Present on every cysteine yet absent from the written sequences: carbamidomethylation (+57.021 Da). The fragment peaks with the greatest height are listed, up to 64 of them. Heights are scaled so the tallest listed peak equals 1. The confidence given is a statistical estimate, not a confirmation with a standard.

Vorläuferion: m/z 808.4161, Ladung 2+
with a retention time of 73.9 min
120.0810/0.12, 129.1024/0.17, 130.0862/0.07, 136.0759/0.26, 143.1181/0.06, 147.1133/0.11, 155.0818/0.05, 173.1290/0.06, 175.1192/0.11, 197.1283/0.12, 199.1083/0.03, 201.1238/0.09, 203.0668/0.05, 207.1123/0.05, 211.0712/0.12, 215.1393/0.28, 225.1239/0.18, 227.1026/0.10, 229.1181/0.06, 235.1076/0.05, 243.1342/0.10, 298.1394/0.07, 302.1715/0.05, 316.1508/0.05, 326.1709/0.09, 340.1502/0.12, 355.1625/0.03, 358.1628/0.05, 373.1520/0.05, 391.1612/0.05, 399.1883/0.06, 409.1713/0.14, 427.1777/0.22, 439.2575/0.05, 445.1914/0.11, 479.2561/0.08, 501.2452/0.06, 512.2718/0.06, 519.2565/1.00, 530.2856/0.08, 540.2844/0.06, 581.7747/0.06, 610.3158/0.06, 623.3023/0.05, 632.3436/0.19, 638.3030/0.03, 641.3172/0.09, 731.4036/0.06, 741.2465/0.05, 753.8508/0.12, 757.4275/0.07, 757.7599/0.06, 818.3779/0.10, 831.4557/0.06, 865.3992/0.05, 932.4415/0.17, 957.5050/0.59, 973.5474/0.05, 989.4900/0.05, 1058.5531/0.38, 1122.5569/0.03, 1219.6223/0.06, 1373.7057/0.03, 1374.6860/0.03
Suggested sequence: ELDSITPEVLPGW(diox)K
Certainty: fairly confident
Not ruled out: none
PTMs: dioxidation on W13 | Intensity explained: 65% | Protein: MICOS complex subunit MIC60 (IMMT, Q16891) | Species: Homo sapiens | Measured neutral mass: 1614.818 Da | Stretches of unproven order: E1-L2, P7-E8, P11-W13
Fragment assignments: y1 (147.1133), y4 (519.2565), y5 (632.3436), y6 (731.4036), y8 (957.5050), y8^2+ (479.2561), y9 (1058.5531), y12 (1373.7057), b2 (243.1342), b3 (358.1628), b4 (445.1914), y1-18 (129.1024), y1-17 (130.0862), y4-18 (501.2452), b2-18 (225.1239), b3-18 (340.1502), b4-18 (427.1777), b6-18 (641.3172), a2 (215.1393), int. PG (155.0818), int. SI-28 (173.1290), int. TP (199.1083), int. SI (201.1238), int. DS (203.0668), int. PE (227.1026), int. LD (229.1181), int. LDS-18 (298.1394), int. SIT (302.1715), int. LDS (316.1508), int. PEV (326.1709), int. PGW(diox) (373.1520), int. PEVL (439.2575)

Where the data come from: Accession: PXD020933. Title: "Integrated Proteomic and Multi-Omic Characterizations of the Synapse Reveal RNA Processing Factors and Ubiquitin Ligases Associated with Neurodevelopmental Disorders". Species in the dataset: Homo sapiens and Mus musculus. Recorded for this sample: strain: hiPSC-derived induced neurons; material: induced neurons; time: 3 weeks; extract: postsynaptic density fraction. Digestion protease: trypsin. How were the spectra acquired? On Q Exactive, using HCD.